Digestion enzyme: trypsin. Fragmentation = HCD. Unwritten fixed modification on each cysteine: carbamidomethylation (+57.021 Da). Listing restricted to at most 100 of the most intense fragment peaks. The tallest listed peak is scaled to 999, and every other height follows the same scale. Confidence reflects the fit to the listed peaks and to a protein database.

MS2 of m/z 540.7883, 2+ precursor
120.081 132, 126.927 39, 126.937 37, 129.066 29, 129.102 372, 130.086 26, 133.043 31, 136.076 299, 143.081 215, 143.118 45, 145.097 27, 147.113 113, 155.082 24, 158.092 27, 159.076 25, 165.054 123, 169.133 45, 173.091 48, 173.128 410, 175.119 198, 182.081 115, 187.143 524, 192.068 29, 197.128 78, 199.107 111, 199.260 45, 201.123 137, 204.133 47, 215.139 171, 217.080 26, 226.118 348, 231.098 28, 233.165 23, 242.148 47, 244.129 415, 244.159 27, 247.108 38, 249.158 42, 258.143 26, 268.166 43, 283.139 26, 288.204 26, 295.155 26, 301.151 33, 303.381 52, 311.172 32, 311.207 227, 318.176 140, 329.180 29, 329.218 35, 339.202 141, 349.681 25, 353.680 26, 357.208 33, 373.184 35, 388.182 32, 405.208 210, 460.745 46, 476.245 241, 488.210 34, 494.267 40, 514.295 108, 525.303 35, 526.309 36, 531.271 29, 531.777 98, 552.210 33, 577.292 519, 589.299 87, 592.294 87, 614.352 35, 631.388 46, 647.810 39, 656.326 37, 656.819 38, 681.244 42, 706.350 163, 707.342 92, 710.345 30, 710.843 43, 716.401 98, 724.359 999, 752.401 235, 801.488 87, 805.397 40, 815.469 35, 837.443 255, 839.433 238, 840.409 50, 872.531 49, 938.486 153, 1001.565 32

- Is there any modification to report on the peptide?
  No modification to report.

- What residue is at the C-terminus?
  Residue: lysine (K).

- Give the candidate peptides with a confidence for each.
  AATLFTASNGK (99%)

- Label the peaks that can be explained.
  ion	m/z
immonium F	120.081
y1-H2O	129.102
y1-NH3	130.086
b2	143.081
internal AT-CO	145.097
y1	147.113
internal AT-H2O	155.082
internal AS	159.076
internal AT	173.091
internal TL-CO	187.143
internal TL-H2O	197.128
y2	204.133
internal TL	215.139
b3-H2O	226.118
b3	244.129
y3-NH3	301.151
y3	318.176
a4	329.218
b4-H2O	339.202
y7-H2O++	353.680
b4	357.208
y4-NH3	388.182
y4	405.208
y9-H2O++	460.745
y5	476.245
prec-H2O++	531.777
y6	577.292
y7-H2O	706.350
y7	724.359
y8	837.443
y9	938.486

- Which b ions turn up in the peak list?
  b2, b3 and b4.

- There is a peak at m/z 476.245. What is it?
  The ion observed at m/z 476.245 is y5. It represents the last 5 residues (ASNGK), charge 1+.

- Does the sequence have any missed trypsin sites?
  No.

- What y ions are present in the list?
  y1, y2, y3, y4, y5, y6, y7, y8 and y9.